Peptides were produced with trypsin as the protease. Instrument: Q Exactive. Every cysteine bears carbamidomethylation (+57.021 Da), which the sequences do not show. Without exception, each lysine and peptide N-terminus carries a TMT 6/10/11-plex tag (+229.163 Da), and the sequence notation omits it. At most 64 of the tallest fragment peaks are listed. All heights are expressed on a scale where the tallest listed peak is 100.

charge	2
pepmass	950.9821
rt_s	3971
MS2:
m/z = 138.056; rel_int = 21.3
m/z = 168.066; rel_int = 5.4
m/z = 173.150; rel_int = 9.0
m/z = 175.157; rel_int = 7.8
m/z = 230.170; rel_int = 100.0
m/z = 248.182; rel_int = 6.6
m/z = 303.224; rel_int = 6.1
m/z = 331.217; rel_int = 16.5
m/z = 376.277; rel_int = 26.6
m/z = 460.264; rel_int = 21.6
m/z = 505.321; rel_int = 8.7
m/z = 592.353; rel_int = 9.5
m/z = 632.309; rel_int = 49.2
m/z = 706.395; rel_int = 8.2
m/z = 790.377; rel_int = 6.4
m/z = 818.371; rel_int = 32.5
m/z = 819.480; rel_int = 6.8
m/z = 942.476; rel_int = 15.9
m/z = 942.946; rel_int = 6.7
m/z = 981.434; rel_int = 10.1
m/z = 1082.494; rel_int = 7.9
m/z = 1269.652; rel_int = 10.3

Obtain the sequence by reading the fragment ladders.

Precursor (2+) at m/z 950.9821: neutral mass 1899.950 Da.

y ions, from the C-terminus, starting at water plus a proton (19.018):
y1 376.277: +357.259 = K(+229.16)
y2 505.321: +129.044 = E
y3 592.353: +87.032 = S
y4 706.395: +114.042 = N
y5 819.480: +113.085 = L/I
y 1269.652: +450.172 = a gap, not read here
Gap between the last y ion and the whole peptide (MH+): 631.30 = a gap, not read here

b series, read from the N-terminus, starting from a proton (1.007):
b1 331.217: +330.210 = T with the terminal +229.16
b2 460.264: +129.047 = E
b4 632.309: +172.045 = possibly D + G
b 818.371: +186.062 = possibly W, or A + D, or E + G
b 981.434: +163.063 = Y
b 1082.494: +101.060 = T

So far the sequence reads TE[172.045 Da][186.062 Da]YTLNSEK, with masses in place of the unread parts. Any L could be I.

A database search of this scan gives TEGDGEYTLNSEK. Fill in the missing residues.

GD weighs 172.048, for the gap of 172.045.
GE weighs 186.064, for the gap of 186.062.
The whole peptide comes to 1899.947 Da, against 1899.950 measured.

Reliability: very high, 99%
Peak annotations: 230.170 = intact tag | 632.309 = b_4 | 818.371 = b_6 | 376.277 = y_1 | 460.264 = b_2 | 331.217 = b_1 | 942.476 = p-NH3++ | 1269.652 = y_9 | 981.434 = b_7 | 592.353 = y_3 | 505.321 = y_2 | 706.395 = y_4 | 1082.494 = b_8 | 819.480 = y_5 | 790.377 = a_6 | 303.224 = a_1